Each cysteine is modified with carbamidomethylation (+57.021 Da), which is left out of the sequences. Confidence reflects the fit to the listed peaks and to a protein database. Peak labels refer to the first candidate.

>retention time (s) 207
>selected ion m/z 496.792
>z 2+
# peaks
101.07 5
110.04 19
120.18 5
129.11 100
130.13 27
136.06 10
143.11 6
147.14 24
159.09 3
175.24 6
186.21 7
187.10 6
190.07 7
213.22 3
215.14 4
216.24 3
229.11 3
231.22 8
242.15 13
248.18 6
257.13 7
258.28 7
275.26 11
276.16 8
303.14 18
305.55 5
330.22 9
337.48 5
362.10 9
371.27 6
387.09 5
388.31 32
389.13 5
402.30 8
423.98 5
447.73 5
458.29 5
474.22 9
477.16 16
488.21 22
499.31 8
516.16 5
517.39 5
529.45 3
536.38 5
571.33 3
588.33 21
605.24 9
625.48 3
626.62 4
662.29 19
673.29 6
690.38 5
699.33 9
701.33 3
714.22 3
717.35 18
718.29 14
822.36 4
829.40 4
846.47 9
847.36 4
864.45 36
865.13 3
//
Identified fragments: 147.14 y1; 275.26 y2; 388.31 y3; 517.39 y4; 588.33 y5; 717.35 y6; 864.45 y7; 276.16 b2; 605.24 b5; 303.14 b5 2+; 846.47 b7; 129.11 y1-H2O; 257.13 y2-H2O; 371.27 y3-NH3; 499.31 y4-H2O; 571.33 y5-NH3; 699.33 y6-H2O; 387.09 b3-H2O; 458.29 b4-H2O; 701.33 b6-NH3; 829.40 b7-NH3; 101.07 a1; 248.18 a2; 690.38 a6; 120.18 imm(F); 389.13 y3 M+1
Putative IDs:
* KFEAELKK, very high, 99%
Formula: C46H77N11O13
Calculated mass: 991.5702 Da
Matched intensity: 55%
Order not shown by the fragments: none

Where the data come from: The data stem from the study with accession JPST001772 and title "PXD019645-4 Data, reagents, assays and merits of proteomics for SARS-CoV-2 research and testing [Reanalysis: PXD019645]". Digestion protease: trypsin. Acquisition was done on Orbitrap Fusion Lumos. Fragments were measured at unit resolution, so match them within 0.5 m/z.